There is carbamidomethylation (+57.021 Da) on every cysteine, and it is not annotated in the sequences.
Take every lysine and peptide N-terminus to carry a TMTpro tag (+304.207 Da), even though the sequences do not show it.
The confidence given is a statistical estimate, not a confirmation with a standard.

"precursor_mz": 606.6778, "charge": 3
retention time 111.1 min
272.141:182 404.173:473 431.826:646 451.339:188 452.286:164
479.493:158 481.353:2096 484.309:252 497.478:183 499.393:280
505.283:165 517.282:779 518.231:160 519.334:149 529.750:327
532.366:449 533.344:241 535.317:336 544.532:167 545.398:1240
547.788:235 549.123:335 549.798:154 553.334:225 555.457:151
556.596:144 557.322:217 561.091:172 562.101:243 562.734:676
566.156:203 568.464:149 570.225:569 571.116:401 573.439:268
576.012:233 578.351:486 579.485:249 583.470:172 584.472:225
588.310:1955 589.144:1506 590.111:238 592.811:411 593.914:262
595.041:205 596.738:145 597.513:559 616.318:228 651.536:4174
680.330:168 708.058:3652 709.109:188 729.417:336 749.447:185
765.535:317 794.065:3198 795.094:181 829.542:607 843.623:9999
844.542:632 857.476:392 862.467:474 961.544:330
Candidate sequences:
  SEVELVQLVIDGVN (prob. 60%)
  SEVELVQIVIDGVN (prob. 25%)
Peak annotations under the best match:
y4	404.17
y5	517.28
y6	616.32
y7	729.42
y8	857.48
b5	862.47
b6	961.54

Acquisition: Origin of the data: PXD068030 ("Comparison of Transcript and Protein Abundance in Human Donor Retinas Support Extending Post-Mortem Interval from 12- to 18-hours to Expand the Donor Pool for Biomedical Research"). The origin of the sample is Homo sapiens. Conditions of this sample: material: retina (macular punch inferior to fovea); mixed in multiplex: post-mortem interval 12 h and 18 h, 7 donors; fraction: high pH fraction 23% acetonitrile. Proteins were cut into peptides with trypsin. Fragmentation by CID; spectra measured on Orbitrap Eclipse.